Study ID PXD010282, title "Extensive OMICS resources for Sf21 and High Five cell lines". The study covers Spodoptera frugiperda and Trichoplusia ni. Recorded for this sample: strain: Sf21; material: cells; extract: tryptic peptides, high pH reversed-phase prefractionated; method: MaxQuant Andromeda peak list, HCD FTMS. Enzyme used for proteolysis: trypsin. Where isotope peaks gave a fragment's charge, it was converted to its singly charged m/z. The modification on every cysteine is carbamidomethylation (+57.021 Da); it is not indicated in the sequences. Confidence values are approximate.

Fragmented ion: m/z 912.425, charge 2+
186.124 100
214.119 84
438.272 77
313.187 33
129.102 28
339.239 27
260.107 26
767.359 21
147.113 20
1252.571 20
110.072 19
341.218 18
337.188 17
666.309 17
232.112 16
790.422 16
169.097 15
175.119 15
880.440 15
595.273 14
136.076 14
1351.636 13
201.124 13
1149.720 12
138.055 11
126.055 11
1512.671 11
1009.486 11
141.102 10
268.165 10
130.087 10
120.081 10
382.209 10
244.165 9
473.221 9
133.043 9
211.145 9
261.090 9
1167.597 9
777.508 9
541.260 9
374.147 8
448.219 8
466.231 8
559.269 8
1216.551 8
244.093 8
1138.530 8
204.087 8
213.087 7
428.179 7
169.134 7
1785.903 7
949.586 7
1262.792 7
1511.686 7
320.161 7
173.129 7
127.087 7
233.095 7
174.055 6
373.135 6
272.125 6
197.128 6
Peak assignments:
147.11 y1
337.19 y2
466.23 y3
595.27 y4
666.31 y5
767.36 y6
880.44 y7
1009.49 y8
1138.53 y9
1252.57 y10
1351.64 y11
1511.69 y12
214.12 b2
313.19 b3
473.22 b4
129.10 y1-H2O
130.09 y1-NH3
320.16 y2-NH3
448.22 y3-H2O
186.12 a2
232.11 internal-VC-CO
244.09 internal-NE
260.11 internal-VC
373.14 internal-NEE
133.04 imm. C(cam)
Proposed sequence: NVVCVNEELTAEEW[+3.9949]K (confidence 90%)
Modified residues: oxidation to kynurenine on W14; Explained intensity: 52%; Bonds covered: 13 of 14; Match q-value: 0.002; Neutral mass: 1822.835 Da